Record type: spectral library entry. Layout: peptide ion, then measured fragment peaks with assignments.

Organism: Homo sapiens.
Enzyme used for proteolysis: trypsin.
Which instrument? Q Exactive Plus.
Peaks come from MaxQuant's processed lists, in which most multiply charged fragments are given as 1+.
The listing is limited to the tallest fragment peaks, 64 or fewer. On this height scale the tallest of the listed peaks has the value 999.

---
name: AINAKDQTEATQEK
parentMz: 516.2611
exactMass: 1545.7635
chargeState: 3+
peak_list:
  102.056: 17  # immonium E
  110.072: 18
  129.103: 170  # y1-H2O
  130.087: 18  # y1-NH3
  147.113: 42  # y1
  157.134: 673  # a2
  158.092: 26  # NA-CO internal
  166.061: 18
  167.092: 26
  175.119: 23
  185.129: 159  # b2
  186.088: 22  # NA internal
  195.088: 44
  200.139: 18  # AK internal
  211.119: 15
  222.088: 32
  239.114: 170
  252.036: 22
  258.144: 20  # y2-H2O
  269.063: 228
  276.155: 38  # y2
  291.045: 26
  297.155: 14
  299.172: 29  # b3
  326.147: 23
  359.242: 24
  387.187: 14  # y3-NH3
  404.210: 18  # y3
  409.193: 19
  429.210: 26  # NAKD internal
  466.743: 17
  490.895: 14
  505.261: 58  # y4
  557.259: 19
  576.299: 121  # y5
  611.322: 23
  658.302: 15
  687.308: 16
  705.340: 118  # y6
  787.342: 14
  792.367: 271
  806.387: 54  # y7
  807.375: 19
  911.412: 36
  917.395: 16
  929.426: 80
  933.477: 29
  934.452: 33  # y8
  1012.463: 152
  1030.467: 375
  1031.434: 15
  1049.474: 138  # y9
  1159.545: 22  # y10-H2O
  1177.569: 182  # y10
  1230.577: 26
  1248.607: 168  # y11
  1258.580: 26
  1327.612: 63
  1344.627: 319  # y12-H2O
  1362.650: 999  # y12
  1416.666: 18
  1458.723: 15  # y13-NH3
  1475.723: 38  # y13
  1476.770: 41
Match confidence: firm, 99%

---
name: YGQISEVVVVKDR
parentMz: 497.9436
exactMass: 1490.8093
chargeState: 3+
peak_list:
  101.060: 26
  101.071: 38  # immonium Q
  102.055: 34  # immonium E
  119.049: 48
  120.081: 34
  129.102: 162
  136.076: 999  # immonium Y
  143.118: 45
  144.252: 30
  158.662: 161
  161.659: 28
  175.118: 79  # y1
  186.087: 41  # GQ internal
  187.071: 38
  201.106: 43
  208.610: 26
  215.923: 50
  217.080: 39  # SE internal
  221.092: 34  # b2
  226.118: 39
  229.100: 62
  233.128: 73
  236.779: 28
  349.149: 50  # b3
  356.164: 30
  375.064: 26
  409.464: 53
  409.512: 26
  415.233: 47
  418.235: 30  # y3
  418.581: 30
  438.625: 28
  440.105: 28
  517.309: 46  # y4
  572.336: 44  # y10 2+
  596.264: 61
  602.372: 71
  616.373: 85  # y5
  634.625: 91
  636.379: 34
  711.291: 200
  715.436: 154  # y6
  733.404: 181
  824.373: 38
  830.450: 59
  830.460: 590
  881.393: 183
  1017.047: 31
  1030.572: 59
  1030.584: 211  # y9
  1328.742: 161  # y12
Match confidence: firm, 99%

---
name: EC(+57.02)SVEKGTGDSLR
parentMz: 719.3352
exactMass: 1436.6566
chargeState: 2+
peak_list:
  158.816: 25
  375.236: 40  # y3
  458.172: 16  # b4-H2O
  557.256: 11
  574.802: 11  # y11 2+
  670.332: 20
  670.798: 114
  689.798: 10
  705.355: 78  # y7
  833.447: 36  # y8
  962.482: 34  # y9
  1308.599: 59  # y12
  1419.655: 238
  1437.661: 999  # precursor
Match confidence: firm, 99%